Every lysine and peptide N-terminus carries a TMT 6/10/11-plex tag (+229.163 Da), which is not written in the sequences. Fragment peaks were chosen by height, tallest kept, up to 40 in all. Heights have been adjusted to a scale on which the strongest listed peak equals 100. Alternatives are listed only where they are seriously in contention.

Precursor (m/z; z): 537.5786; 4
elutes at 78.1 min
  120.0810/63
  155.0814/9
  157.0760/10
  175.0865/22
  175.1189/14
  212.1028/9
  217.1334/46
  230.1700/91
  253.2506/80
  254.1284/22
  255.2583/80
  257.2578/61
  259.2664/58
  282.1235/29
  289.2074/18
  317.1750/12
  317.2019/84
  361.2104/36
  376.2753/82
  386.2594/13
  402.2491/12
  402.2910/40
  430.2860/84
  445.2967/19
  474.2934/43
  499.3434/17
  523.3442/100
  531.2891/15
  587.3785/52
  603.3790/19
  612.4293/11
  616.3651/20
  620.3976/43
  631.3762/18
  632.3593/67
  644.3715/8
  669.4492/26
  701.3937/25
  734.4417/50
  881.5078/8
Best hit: VGLIGLGQSPSTTALFK (probable)
Mods: only the fixed ones
Molecular formula: C93[13C]8H169N21[15N]2O27
Precursor error: +4.0 ppm
Intensity explained: 27%
Bond coverage: 6 of 16
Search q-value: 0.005
Protein: Cytosol aminopeptidase domain-containing protein (KIW84_040262, A0A9D4X719)
Location: 150-166
Taxon: Pisum sativum
Peaks accounted for: 120.0810 imm(F), 230.1700 intact tag, 376.2753 y1, 386.2594 b2, 499.3434 b3, 523.3442 y2, 612.4293 b4, 669.4492 b5

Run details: The sample analysed here came from Lathyrus oleraceus subsp. oleraceus. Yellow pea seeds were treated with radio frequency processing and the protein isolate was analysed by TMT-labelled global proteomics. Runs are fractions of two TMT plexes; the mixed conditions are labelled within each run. Sample conditions: material: seed protein isolate. Digestion of the proteins employed trypsin. Instrument of acquisition: Q Exactive.